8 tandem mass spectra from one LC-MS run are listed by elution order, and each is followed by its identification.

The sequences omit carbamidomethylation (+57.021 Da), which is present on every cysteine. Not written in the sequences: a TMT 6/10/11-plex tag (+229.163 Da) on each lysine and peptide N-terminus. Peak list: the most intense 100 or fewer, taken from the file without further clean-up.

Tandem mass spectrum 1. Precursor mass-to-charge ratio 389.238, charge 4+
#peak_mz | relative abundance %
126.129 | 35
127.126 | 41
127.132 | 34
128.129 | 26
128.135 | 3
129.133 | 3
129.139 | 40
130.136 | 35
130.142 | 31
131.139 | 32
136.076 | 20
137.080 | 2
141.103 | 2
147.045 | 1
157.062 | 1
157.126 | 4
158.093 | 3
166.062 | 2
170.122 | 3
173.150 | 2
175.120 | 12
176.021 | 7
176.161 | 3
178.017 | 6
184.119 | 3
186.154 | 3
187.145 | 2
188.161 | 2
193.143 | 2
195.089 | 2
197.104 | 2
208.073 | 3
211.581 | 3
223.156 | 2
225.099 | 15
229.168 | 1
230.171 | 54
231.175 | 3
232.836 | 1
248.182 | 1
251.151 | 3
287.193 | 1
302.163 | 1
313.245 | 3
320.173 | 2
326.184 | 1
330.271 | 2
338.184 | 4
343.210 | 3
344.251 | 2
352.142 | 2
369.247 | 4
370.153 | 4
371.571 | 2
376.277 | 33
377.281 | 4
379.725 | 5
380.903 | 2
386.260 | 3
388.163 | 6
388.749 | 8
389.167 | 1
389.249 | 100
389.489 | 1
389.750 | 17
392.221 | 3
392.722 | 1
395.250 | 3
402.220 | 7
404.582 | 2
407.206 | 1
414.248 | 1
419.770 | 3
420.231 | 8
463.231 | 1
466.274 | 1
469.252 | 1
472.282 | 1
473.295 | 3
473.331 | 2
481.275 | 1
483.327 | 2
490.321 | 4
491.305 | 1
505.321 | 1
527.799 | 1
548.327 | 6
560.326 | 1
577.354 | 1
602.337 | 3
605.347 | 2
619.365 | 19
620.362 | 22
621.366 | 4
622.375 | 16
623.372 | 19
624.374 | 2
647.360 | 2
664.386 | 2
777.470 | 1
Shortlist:
  RPQGDKAPAR | 90%
Molecular formula: C61[13C]8H118N20[15N]2O18
Calculated monoisotopic mass: 1552.9204 Da
Cleavages seen: 6 of 9
Interpreted peaks: cleaved tag = 230.171, reporter ion = 127.126, reporter ion = 129.139, reporter ion = 126.129, reporter ion = 130.136, reporter ion = 127.132, reporter ion = 131.139, reporter ion = 130.142, reporter ion = 128.129, y1 = 175.120, y1-17 = 158.093, cleaved tag 13C = 231.175, y3 = 343.210, y5^2 = 386.260, b5^2 = 392.221, reporter ion = 129.133, reporter ion = 128.135, b6^3 = 380.903, b7^3 = 404.582, b2 = 483.327, y3-17 = 326.184, y8-17^2 = 527.799, prec^2 = 777.470, y4 = 414.248, y7^2 = 472.282, b5^2 13C = 392.722

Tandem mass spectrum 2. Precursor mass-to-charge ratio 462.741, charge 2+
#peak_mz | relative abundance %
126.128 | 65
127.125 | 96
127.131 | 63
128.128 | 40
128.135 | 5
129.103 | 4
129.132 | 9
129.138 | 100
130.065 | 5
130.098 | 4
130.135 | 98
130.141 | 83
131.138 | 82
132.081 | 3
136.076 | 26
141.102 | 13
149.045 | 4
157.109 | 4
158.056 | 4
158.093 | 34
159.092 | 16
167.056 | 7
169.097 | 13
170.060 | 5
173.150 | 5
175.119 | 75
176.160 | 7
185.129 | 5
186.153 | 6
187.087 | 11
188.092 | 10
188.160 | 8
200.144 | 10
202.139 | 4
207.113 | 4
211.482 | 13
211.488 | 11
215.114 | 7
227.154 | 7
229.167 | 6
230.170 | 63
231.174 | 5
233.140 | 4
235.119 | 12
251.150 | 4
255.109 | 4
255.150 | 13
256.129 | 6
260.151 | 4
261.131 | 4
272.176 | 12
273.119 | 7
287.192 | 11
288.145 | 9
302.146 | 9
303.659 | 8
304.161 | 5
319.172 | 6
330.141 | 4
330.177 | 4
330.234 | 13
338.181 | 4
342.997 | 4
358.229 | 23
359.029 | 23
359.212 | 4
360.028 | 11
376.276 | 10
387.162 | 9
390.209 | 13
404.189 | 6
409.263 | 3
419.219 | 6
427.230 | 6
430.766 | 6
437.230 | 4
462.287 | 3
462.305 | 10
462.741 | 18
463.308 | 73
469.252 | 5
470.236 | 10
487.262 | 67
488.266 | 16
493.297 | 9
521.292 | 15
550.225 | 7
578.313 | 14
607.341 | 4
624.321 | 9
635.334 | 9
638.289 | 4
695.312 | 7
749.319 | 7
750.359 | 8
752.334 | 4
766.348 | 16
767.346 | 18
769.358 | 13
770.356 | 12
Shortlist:
  GAYGGDR | 99%
Molecular formula: C36[13C]4H62N11[15N]O13
Calculated monoisotopic mass: 923.4664 Da
Cleavages seen: 6 of 6
Interpreted peaks: reporter ion = 129.138, reporter ion = 130.135, reporter ion = 127.125, reporter ion = 130.141, reporter ion = 131.138, y1 = 175.119, reporter ion = 126.128, reporter ion = 127.131, cleaved tag = 230.170, reporter ion = 128.128, y1-17 = 158.093, immonium Y = 136.076, b2 = 358.229, prec^2 = 462.741, b3 = 521.292, b4 = 578.313, a2 = 330.234, b1 = 287.192, reporter ion = 129.132, y4-17 = 387.162, b5 = 635.334, a3 = 493.297, b6 = 750.359, y5-17 = 550.225, y2-17 = 273.119, y4 = 404.189, reporter ion = 128.135, cleaved tag 13C = 231.174, y3-17 = 330.141, y6 = 638.289, a5 = 607.341, y1-18 = 157.109

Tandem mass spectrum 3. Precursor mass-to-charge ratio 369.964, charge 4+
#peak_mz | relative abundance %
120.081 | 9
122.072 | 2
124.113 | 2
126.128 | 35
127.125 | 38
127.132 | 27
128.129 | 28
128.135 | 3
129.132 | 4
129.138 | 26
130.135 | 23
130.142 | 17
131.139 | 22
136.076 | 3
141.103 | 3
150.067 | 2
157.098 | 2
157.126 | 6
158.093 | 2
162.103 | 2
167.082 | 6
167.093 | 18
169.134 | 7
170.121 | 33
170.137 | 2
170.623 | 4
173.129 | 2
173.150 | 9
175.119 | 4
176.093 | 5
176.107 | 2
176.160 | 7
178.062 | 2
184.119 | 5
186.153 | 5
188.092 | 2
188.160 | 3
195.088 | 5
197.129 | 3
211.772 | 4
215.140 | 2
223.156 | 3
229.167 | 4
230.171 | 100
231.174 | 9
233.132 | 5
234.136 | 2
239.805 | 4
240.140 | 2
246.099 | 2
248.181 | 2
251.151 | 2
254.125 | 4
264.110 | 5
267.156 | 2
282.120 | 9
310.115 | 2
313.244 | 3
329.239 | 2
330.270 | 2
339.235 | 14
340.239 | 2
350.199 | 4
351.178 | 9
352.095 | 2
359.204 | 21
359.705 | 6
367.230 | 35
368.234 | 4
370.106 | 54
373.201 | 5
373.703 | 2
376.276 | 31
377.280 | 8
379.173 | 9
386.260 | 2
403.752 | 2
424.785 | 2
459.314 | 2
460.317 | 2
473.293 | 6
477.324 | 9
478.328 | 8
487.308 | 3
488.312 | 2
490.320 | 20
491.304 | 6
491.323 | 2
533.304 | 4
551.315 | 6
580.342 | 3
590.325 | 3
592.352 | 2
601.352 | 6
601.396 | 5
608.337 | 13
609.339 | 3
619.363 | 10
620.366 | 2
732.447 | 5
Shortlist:
  HPSGHLENK | 99%
Molecular formula: C59[13C]8H107N17[15N]2O18
Calculated monoisotopic mass: 1475.8251 Da
Cleavages seen: 7 of 8
Interpreted peaks: cleaved tag = 230.171, reporter ion = 127.125, b1 = 367.230, reporter ion = 126.128, y1 = 376.276, reporter ion = 128.129, reporter ion = 127.132, reporter ion = 129.138, reporter ion = 130.135, reporter ion = 131.139, y2 = 490.320, reporter ion = 130.142, a1 = 339.235, b4 = 608.337, y3 = 619.363, cleaved tag 13C = 231.174, internal-PSGH = 379.173, internal-SGH = 282.120, y1 13C = 377.280, y2-17 = 473.293, y3-18 = 601.352, b3 = 551.315, b5^2 = 373.201, b1^2 = 184.119, internal-SGH-18 = 264.110, y4 = 732.447, reporter ion = 129.132, b1 13C = 368.234, b3-18 = 533.304, reporter ion = 128.135, a4 = 580.342, b4 13C = 609.339, b4-18 = 590.325, y2 13C = 491.323, b5^2 13C = 373.703, y3 13C = 620.366, b3-18^2 = 267.156, a1 13C = 340.239

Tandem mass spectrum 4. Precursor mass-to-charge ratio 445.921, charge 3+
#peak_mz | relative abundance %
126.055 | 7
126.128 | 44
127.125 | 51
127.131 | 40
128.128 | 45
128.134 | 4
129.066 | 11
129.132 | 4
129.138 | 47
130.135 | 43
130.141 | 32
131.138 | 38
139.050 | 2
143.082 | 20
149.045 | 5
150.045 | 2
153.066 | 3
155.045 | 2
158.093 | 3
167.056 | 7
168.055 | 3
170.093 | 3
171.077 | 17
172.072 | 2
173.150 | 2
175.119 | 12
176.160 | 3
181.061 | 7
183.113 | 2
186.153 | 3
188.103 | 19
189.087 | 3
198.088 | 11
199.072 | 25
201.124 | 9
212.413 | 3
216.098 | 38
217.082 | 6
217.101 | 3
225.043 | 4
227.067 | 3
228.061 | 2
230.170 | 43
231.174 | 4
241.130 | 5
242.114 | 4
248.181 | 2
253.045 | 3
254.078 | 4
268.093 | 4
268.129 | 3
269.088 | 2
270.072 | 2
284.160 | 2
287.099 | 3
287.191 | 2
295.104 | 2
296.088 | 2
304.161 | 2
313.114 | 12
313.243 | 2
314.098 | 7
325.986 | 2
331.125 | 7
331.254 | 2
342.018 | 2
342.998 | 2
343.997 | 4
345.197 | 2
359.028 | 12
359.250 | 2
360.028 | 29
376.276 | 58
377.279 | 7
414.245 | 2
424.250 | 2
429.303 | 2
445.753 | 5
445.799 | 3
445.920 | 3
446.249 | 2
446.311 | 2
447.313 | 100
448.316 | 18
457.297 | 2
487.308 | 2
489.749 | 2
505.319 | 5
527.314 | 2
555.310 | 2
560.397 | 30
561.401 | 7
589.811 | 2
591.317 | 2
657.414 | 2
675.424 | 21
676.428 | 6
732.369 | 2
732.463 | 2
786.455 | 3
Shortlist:
  GRECVEK | 90%
Molecular formula: C50[13C]8H100N14[15N]2O17S
Calculated monoisotopic mass: 1334.7382 Da
Cleavages seen: 4 of 6
Interpreted peaks: y1 = 376.276, reporter ion = 127.125, reporter ion = 129.138, reporter ion = 128.128, reporter ion = 126.128, reporter ion = 130.135, cleaved tag = 230.170, reporter ion = 127.131, reporter ion = 131.138, reporter ion = 130.141, y1 13C = 377.279, y2 = 505.319, cleaved tag 13C = 231.174, reporter ion = 128.134, reporter ion = 129.132, prec^3 = 445.920, b3-17 = 555.310, y2-18 = 487.308, b1 = 287.191, b4 = 732.369, y1-17 = 359.250

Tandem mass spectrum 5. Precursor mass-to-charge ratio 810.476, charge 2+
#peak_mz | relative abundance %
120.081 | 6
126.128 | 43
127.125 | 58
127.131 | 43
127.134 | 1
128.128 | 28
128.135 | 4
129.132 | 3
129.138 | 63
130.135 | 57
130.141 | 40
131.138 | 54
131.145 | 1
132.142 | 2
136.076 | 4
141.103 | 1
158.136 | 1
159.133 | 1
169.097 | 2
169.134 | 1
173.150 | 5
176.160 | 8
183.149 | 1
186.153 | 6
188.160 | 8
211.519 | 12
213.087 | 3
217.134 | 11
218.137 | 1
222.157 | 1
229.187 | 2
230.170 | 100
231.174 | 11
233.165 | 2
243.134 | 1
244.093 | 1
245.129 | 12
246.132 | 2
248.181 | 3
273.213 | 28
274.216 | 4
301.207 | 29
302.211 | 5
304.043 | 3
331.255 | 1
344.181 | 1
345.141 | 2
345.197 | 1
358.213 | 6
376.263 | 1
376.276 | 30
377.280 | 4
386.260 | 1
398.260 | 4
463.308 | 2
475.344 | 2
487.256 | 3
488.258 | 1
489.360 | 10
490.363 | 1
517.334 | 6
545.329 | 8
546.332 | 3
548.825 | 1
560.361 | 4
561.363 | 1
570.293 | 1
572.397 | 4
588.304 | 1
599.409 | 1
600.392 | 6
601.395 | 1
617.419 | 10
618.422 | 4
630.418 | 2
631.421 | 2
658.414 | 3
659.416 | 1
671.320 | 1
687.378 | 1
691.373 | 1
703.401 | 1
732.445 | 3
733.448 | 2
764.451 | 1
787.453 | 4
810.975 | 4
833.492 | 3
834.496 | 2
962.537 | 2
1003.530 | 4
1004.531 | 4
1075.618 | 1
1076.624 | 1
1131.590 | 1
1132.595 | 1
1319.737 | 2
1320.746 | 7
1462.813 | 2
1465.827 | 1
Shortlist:
  APFLETDQLK | 99%
Molecular formula: C69[13C]8H124N14[15N]2O21
Calculated monoisotopic mass: 1618.9336 Da
Cleavages seen: 9 of 9
Interpreted peaks: cleaved tag = 230.170, reporter ion = 129.138, reporter ion = 127.125, reporter ion = 130.135, reporter ion = 131.138, reporter ion = 126.128, reporter ion = 127.131, reporter ion = 130.141, y1 = 376.276, b1 = 301.207, reporter ion = 128.128, a1 = 273.213, cleaved tag 13C = 231.174, y3 = 617.419, y2 = 489.360, b3 = 545.329, a3 = 517.334, y3-17 = 600.392, internal-PFL = 358.213, immonium F = 120.081, b1 13C = 302.211, y1 13C = 377.280, b7 13C = 1004.531, y3 13C = 618.422, reporter ion = 128.135, a1 13C = 274.216, b7 = 1003.530, b5 = 787.453, b2 = 398.260, reporter ion = 129.132, y5 = 833.492, b4 = 658.414, y4 = 732.445, internal-PFLE = 487.256, b3 13C = 546.332, a4 = 630.418, y9 = 1319.737, internal-TDQ = 345.141, y6 = 962.537, y4 13C = 733.448, y5 13C = 834.496, reporter ion 13C = 132.142, internal-LET = 344.181, y2 13C = 490.363, y7 13C = 1076.624, reporter ion = 131.145, y7 = 1075.618, y3-17 13C = 601.395, internal-PFLE 13C = 488.258, internal-PFLET = 588.304, b8 13C = 1132.595, b4 13C = 659.416, y3-18 = 599.409, b8 = 1131.590, reporter ion = 127.134

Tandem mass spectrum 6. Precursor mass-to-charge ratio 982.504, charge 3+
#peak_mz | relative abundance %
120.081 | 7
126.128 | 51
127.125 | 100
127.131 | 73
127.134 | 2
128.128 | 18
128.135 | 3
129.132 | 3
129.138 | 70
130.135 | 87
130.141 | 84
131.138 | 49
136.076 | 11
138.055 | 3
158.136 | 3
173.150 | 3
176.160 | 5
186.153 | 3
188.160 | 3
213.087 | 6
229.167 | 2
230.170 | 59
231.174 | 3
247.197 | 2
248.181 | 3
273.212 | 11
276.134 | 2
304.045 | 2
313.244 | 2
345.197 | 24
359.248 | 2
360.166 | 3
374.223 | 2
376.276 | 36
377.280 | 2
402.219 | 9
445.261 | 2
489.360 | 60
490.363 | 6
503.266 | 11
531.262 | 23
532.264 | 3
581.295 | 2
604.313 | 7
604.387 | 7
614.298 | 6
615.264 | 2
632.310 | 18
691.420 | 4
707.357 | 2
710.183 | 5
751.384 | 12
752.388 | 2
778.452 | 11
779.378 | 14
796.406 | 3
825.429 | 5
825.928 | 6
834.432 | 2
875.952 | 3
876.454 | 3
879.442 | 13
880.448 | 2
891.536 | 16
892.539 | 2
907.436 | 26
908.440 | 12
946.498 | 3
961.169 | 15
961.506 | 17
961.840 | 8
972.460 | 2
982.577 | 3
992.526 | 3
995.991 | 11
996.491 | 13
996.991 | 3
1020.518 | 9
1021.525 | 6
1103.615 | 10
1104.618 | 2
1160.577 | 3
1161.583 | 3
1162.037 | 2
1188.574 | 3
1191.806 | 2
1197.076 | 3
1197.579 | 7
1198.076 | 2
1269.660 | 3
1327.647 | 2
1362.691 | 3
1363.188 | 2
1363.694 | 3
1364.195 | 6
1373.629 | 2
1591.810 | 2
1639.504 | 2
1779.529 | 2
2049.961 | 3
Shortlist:
  DGETFQLM[Oxidation]GLYGREPDLSSDIK | 99%
Molecular formula: C123[13C]8H207N29[15N]2O43S
Calculated monoisotopic mass: 2944.4894 Da
Cleavages seen: 14 of 21
Interpreted peaks: reporter ion = 127.125, reporter ion = 130.135, reporter ion = 130.141, reporter ion = 127.131, reporter ion = 129.138, y2 = 489.360, cleaved tag = 230.170, reporter ion = 126.128, reporter ion = 131.138, y1 = 376.276, b6 = 907.436, b1 = 345.197, b3 = 531.262, reporter ion = 128.128, b4 = 632.310, prec-64^3 13C = 961.506, y6 = 891.536, prec-64^3 = 961.169, b5 = 779.378, a6 = 879.442, a5 = 751.384, b6 13C = 908.440, immonium Y = 136.076, y5 = 778.452, a3 = 503.266, y8 = 1103.615, b7 = 1020.518, b2 = 402.219, prec-64^3 13C2 = 961.840, y3 = 604.387, immonium F = 120.081, a4 = 604.313, y2 13C = 490.363, internal-PD = 213.087, b4-18 = 614.298, b7 13C = 1021.525, y4 = 691.420, a7 = 992.526, b9-64 = 1160.577, reporter ion = 128.135, y12-17^2 = 796.406, b9-64 13C = 1161.583, reporter ion = 129.132, cleaved tag 13C = 231.174, b3 13C = 532.264, a5 13C = 752.388, y8 13C = 1104.618, y12-17 = 1591.810, internal-FQ = 276.134, y6 13C = 892.539, a6 13C = 880.448, internal-PDLSSD = 615.264, a2 = 374.223, reporter ion = 127.134, y1-17 = 359.248, y1 13C = 377.280

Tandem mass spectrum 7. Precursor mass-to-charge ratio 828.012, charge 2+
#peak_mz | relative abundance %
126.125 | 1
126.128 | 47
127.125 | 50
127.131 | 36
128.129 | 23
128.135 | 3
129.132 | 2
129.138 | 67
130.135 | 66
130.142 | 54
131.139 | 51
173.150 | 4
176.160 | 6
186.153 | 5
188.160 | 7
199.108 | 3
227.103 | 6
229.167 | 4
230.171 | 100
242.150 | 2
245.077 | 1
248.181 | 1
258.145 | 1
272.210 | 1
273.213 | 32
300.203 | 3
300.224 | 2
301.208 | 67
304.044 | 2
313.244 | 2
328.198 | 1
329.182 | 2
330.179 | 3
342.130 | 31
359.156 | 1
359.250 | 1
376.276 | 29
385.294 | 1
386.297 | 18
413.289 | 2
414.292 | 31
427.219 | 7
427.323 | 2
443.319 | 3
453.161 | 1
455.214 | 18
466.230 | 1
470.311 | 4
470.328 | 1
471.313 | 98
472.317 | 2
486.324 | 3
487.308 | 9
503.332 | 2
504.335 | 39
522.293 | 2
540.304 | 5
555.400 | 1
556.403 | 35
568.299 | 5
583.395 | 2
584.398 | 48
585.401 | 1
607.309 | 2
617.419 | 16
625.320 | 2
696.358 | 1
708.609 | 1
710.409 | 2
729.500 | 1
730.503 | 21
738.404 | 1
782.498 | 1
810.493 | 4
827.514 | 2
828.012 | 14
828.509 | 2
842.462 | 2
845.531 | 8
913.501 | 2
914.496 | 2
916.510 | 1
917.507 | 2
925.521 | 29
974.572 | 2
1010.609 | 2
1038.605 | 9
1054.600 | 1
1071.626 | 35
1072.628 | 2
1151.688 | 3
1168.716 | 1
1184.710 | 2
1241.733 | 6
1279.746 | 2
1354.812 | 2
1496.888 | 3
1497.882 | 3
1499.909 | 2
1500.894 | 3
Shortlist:
  AIGLPEDLIQK | 99%
Molecular formula: C70[13C]8H133N15[15N]2O21
Calculated monoisotopic mass: 1654.0071 Da
Cleavages seen: 10 of 10
Interpreted peaks: cleaved tag = 230.171, b3 = 471.313, reporter ion = 129.138, b1 = 301.208, reporter ion = 130.135, reporter ion = 130.142, reporter ion = 131.139, reporter ion = 127.125, b4 = 584.398, reporter ion = 126.128, y2 = 504.335, reporter ion = 127.131, a4 = 556.403, y7 = 1071.626, a1 = 273.213, b2 = 414.292, internal-PED = 342.130, y1 = 376.276, b7 = 925.521, reporter ion = 128.129, y4 = 730.503, internal-LPED = 455.214, a2 = 386.297, y3 = 617.419, prec^2 = 828.012, y2-17 = 487.308, b8 = 1038.605, y5 = 845.531, y9 = 1241.733, internal-PE = 227.103, internal-PEDLI = 568.299, b6 = 810.493, y2-18 = 486.324, b9 = 1151.688, a3 = 443.319, internal-PE-28 = 199.108, reporter ion = 128.135, y10 = 1354.812, reporter ion = 129.132, y6 = 974.572, y8 = 1184.710, b3 13C = 472.317, internal-IQ = 242.150, b10 = 1279.746, y7 13C = 1072.628, a8 = 1010.609, prec^2 13C = 828.509, a6 = 782.498, internal-ED = 245.077, y1-17 = 359.250, y7-17 = 1054.600, reporter ion = 126.125, internal-PEDLIQ = 696.358, b4 13C = 585.401

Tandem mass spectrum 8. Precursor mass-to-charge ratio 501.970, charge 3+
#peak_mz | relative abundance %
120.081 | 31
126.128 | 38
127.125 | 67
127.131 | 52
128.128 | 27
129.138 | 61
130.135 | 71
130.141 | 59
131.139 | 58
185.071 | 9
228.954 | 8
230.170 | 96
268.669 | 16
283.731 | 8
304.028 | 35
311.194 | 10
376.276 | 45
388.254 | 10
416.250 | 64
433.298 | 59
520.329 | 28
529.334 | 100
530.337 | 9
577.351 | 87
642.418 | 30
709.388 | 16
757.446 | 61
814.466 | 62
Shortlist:
  WLLDGIGSGK | 99%
Molecular formula: C64[13C]8H116N14[15N]2O18
Calculated monoisotopic mass: 1502.8863 Da
Cleavages seen: 9 of 9
Interpreted peaks: b2 = 529.334, cleaved tag = 230.170, y4 = 577.351, reporter ion = 130.135, reporter ion = 127.125, b1 = 416.250, b5 = 814.466, reporter ion = 129.138, b4 = 757.446, reporter ion = 130.141, y2 = 433.298, reporter ion = 131.139, reporter ion = 127.131, y1 = 376.276, reporter ion = 126.128, b3 = 642.418, y3 = 520.329, reporter ion = 128.128, a1 = 388.254, b2 13C = 530.337

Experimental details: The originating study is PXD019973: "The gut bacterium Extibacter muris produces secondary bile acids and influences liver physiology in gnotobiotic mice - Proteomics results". Material from Mus musculus was analysed. Sample conditions: material: liver. Cleaved with trypsin. Tandem mass spectra were obtained on Q Exactive HF.